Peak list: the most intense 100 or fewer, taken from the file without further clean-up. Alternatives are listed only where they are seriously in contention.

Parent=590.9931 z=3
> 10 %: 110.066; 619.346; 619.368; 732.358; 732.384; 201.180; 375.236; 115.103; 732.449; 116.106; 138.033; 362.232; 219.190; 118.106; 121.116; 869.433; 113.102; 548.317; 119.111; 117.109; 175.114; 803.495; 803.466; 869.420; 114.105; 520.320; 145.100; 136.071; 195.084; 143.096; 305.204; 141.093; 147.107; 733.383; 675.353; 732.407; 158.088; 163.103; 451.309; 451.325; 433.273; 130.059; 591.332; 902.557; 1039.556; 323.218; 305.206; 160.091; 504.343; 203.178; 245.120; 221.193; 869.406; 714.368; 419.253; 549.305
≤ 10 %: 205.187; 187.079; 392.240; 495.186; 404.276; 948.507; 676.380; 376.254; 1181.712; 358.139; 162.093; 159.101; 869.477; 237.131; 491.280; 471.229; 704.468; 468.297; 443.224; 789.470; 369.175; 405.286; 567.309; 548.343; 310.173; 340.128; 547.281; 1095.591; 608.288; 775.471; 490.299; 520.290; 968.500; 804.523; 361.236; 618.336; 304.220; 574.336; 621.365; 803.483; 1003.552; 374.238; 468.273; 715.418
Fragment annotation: 375.236 -> y3 +ISR, 547.281 -> y5 +GD, 675.353 -> y7 +GA, 732.358 -> y8 +G, 869.420 -> y9 +H, 968.500 -> y10 +V, 362.232 -> b1 +[iTRAQ8plex]-G, 548.317 -> b2 +W, 619.346 -> b3 +A, 732.449 -> b4 +I, 803.466 -> b5 +A, 902.557 -> b6 +V, 245.120 -> y2-NH3, 520.320 -> a2, 775.471 -> a5, 113.102 -> tag reporter, 114.105 -> tag reporter, 115.103 -> tag reporter, 116.106 -> tag reporter, 117.109 -> tag reporter, 118.106 -> tag reporter, 119.111 -> tag reporter, 121.116 -> tag reporter
Sequence: [iTRAQ8plex]-GWAIAVHGGAGDISR - 99%
Modifications: an iTRAQ 8-plex tag on the N-terminus; Molecular formula: C71[13C]7H123N24[15N]O22; Bonds covered: 10 of 14; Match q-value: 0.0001; Residues the ladder does not order: G9-A10, G11-D12, I13-R15

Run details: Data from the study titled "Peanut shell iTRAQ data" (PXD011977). Sample organism: Arachis hypogaea. Sample conditions: run type: fraction series; material: shell; extract: high-pH reversed-phase peptide fraction; itraq channels: mixed treatment conditions. Proteolytic enzyme: trypsin. For these measurements the instrument was TripleTOF 5600.